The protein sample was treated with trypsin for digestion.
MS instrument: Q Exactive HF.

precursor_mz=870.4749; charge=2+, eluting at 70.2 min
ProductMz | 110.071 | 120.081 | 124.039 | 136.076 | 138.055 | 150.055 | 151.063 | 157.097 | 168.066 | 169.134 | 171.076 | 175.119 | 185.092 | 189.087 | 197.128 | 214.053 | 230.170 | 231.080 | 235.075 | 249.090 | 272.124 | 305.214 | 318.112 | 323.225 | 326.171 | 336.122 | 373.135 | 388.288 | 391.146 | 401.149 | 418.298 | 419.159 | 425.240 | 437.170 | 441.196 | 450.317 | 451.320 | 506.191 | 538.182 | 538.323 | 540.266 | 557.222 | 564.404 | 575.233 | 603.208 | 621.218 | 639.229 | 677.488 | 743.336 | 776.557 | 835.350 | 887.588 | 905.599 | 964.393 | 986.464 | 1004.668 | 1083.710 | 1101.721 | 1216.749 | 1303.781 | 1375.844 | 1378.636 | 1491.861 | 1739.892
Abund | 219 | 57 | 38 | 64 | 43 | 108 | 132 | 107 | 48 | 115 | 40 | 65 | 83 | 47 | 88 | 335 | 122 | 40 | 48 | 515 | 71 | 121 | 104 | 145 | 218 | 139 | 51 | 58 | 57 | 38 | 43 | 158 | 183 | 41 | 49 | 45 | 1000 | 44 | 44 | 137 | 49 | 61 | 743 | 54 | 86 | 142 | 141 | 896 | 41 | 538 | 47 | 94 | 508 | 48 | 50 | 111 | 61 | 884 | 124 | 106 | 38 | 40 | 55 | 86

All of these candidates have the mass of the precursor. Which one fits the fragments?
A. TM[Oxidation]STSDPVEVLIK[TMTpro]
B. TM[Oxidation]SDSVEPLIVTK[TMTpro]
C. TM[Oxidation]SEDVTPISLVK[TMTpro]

The answer is A. Match counts for b and y ions: 16 for A, 5 for B and 4 for C.

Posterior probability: 99%
Labelled peaks: 451.320 is y1 | 564.404 is y2 | 677.488 is y3 | 776.557 is y4 | 905.599 is y5 | 1004.668 is y6 | 1101.721 is y7 | 1216.749 is y8 | 1303.781 is y9 | 1491.861 is y11 | 249.090 is b2 | 336.122 is b3 | 437.170 is b4 | 639.229 is b6 | 835.350 is b8 | 964.393 is b9 | 887.588 is y5-H2O | 1083.710 is y7-H2O | 185.092 is b2-CH4SO | 231.080 is b2-H2O | 272.124 is b3-CH4SO | 318.112 is b3-H2O | 419.159 is b4-H2O | 506.191 is b5-H2O | 575.233 is b6-CH4SO | 621.218 is b6-H2O | 169.134 is internal-PV-CO | 171.076 is internal-ST-H2O | 189.087 is internal-ST | 197.128 is internal-PV | 235.075 is internal-M[Oxidation]S | 326.171 is internal-PVE | 391.146 is internal-STSD | 425.240 is internal-PVEV | 441.196 is internal-DPVE | 538.323 is internal-PVEVL | 305.214 is cleaved tag